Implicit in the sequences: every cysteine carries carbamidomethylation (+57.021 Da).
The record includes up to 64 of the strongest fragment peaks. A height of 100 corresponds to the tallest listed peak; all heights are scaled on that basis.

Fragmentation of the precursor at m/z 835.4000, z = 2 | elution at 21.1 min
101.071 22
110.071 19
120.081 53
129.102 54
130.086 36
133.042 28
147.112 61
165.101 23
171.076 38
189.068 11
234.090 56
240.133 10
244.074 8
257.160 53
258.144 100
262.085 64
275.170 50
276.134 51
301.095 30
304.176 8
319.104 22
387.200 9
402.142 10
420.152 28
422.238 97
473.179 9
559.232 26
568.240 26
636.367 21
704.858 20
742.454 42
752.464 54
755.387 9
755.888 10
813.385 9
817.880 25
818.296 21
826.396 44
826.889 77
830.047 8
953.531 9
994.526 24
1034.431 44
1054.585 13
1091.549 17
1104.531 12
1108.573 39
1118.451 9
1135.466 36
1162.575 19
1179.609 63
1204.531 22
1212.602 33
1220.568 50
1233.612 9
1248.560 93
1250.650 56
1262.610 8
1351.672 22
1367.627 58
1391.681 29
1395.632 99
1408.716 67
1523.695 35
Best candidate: CTGTAANSRDTIFQK (very strong, 99%)
Modifications: only the fixed ones
Molecular formula: C68H112N22O25S
Calculated monoisotopic mass: 1668.7890 Da
Protein match: Protein kinase C delta type (PRKCD, Q05655)
Observed mass: 1668.785 Da
Order not shown by the fragments: S8-D10
Marked peaks: 147.112: y1, 275.170: y2, 422.238: y3, 636.367: y5, 994.526: y8, 1108.573: y9, 1179.609: y10, 1250.650: y11, 1351.672: y12, 1408.716: y13, 704.858: y13 2+, 755.387: y14 2+, 262.085: b2, 319.104: b3, 420.152: b4, 1034.431: b10, 1135.466: b11, 568.240: b11 2+, 1248.560: b12, 1395.632: b13, 1523.695: b14, 129.102: y1-H2O, 130.086: y1-NH3, 257.160: y2-H2O, 258.144: y2-NH3, 1091.549: y9-NH3, 1162.575: y10-NH3, 1233.612: y11-NH3, 1391.681: y13-NH3, 244.074: b2-H2O, 301.095: b3-H2O, 402.142: b4-H2O, 473.179: b5-H2O, 1118.451: b11-NH3, 559.232: b11-H2O 2+, 133.042: a1, 234.090: a2, 1220.568: a12, 1367.627: a13, 826.396: precursor-H2O 2+, 826.889: precursor-NH3 2+, 276.134: FQ internal, 101.071: immonium Q, 120.081: immonium F, 755.888: y14 2+ isotope

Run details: Organism(s): Homo sapiens. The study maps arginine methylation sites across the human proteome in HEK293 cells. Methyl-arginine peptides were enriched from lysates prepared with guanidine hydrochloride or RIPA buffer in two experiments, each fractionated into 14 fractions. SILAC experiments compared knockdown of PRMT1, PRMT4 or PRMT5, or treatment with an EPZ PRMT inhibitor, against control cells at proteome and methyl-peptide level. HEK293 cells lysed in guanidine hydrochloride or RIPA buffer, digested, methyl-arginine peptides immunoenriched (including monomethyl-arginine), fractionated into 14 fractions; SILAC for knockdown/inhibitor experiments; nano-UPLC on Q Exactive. The sample: strain: HEK293; material: cells; extract: total proteome; method: SILAC labelling; fraction: 02. Digested with trypsin. Fragmentation: HCD.